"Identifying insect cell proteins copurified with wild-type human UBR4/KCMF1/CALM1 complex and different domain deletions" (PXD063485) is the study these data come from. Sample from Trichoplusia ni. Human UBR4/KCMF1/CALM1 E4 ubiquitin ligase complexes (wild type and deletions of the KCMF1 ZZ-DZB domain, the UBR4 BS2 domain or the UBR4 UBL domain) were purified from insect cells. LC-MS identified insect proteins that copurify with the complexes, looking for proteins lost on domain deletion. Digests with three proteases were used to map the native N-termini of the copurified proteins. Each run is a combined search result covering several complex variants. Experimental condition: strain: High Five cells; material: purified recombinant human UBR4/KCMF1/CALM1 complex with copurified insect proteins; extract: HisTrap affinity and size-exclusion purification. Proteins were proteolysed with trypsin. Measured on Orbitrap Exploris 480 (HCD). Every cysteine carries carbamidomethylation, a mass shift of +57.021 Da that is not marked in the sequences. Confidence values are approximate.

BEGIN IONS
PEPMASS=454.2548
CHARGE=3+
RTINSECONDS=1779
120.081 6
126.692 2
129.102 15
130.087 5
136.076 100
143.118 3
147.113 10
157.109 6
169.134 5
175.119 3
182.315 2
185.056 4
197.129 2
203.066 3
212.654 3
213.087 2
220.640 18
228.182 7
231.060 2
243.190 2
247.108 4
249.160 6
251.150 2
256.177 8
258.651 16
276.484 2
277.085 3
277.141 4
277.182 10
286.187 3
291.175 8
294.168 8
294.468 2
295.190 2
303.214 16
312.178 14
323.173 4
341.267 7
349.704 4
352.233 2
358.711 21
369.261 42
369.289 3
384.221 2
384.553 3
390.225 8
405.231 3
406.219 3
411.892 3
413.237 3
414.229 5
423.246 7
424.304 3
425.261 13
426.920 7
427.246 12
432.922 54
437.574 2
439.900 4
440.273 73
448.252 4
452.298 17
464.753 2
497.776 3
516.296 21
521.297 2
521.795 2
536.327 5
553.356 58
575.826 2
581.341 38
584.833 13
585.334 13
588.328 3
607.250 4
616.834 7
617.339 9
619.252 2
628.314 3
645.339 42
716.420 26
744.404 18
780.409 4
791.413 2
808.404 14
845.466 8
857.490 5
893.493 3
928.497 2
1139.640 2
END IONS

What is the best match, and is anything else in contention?
RVLM(ox)EYIHRK, almost certain, 99%

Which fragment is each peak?
147.11 = y1; 303.21 = y2; 440.27 = y3; 220.64 = y3^2; 553.36 = y4; 277.18 = y4^2; 716.42 = y5; 358.71 = y5^2; 845.47 = y6; 256.18 = b2; 369.26 = b3; 516.30 = b4; 258.65 = b4^2; 645.34 = b5; 323.17 = b5^2; 808.40 = b6; 129.10 = y1-18; 130.09 = y1-17; 286.19 = y2-17; 423.25 = y3-17; 536.33 = y4-17; 414.23 = y6-18^2; 928.50 = y7-64; 120.08 = b2-17^2; 352.23 = b3-17; 452.30 = b4-64; 581.34 = b5-64; 628.31 = b5-17; 744.40 = b6-64; 857.49 = b7-64; 228.18 = a2; 341.27 = a3; 780.41 = a6; 432.92 = prec-64^3; 448.25 = prec-18^3; 251.15 = internal IH; 277.09 = internal M(ox)E; 294.17 = internal HR; 136.08 = Imm-Y

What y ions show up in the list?
y1, y2, y3, y4, y5 and y6.

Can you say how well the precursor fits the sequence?
theoretical_mz=454.2555; error=-1.4 ppm.

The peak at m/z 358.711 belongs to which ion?
m/z 358.711 corresponds to y5^2, i.e. the last 5 residues (YIHRK), charge 2+.